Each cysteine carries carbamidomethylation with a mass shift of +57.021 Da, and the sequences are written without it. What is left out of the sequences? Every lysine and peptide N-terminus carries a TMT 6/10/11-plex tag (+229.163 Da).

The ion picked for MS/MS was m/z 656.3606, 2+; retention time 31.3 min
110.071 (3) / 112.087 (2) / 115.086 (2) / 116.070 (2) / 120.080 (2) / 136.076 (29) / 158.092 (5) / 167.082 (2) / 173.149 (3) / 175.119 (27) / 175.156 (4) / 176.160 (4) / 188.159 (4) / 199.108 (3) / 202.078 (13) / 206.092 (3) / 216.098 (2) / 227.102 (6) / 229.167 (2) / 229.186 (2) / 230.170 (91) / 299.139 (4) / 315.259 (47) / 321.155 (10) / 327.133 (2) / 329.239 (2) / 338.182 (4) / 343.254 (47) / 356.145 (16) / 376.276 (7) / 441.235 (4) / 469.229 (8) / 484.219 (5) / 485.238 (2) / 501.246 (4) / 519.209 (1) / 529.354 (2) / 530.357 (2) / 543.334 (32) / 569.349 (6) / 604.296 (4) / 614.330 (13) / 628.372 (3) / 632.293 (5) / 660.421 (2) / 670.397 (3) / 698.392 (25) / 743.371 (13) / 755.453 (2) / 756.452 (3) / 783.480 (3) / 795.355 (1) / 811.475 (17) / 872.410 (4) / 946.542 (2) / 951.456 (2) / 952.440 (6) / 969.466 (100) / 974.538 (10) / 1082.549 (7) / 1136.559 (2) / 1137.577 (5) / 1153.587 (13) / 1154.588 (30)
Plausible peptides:
1. IPEEIYYR - 99%
Modified residues: only the fixed ones; Theoretical neutral mass: 1310.7073 Da; Matched intensity: 76%; Cleavages seen: 7 of 7; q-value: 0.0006; From protein: Spore protein YkvP/CgeB glycosyl transferase-like domain-containing protein (EU348_01750, A0A411DHW5); Location: 304-311; Measured neutral mass: 1310.707 Da; Order taken from the database: none
Assigned peaks: 112.09 immonium R-NH3; 136.08 immonium Y; 158.09 y1-NH3; 175.12 y1; 199.11 int. PE-CO; 227.10 int. PE; 230.17 tag ion; 299.14 int. YY-CO; 315.26 a1; 321.16 y2-NH3; 327.13 int. YY; 338.18 y2; 343.25 b1; 356.15 int. PEE; 469.23 int. PEEI; 484.22 y3-NH3; 485.24 y7++; 501.25 y3; 569.35 b3; 614.33 y4; 632.29 int. PEEIY; 670.40 a4; 698.39 b4; 743.37 y5; 783.48 a5; 795.36 int. PEEIYY; 811.48 b5; 872.41 y6; 946.54 a6; 951.46 y7-H2O; 952.44 y7-NH3; 969.47 y7; 974.54 b6

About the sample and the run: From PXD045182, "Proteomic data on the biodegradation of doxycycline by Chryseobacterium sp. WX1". Sample source (organism): Chryseobacterium sp. P567. Sample conditions: strain: WX1; material: cells; time: 24 h; medium: doxycycline degradation medium. Proteins were digested with trypsin. Instrument: Orbitrap Exploris 480; fragmentation: HCD.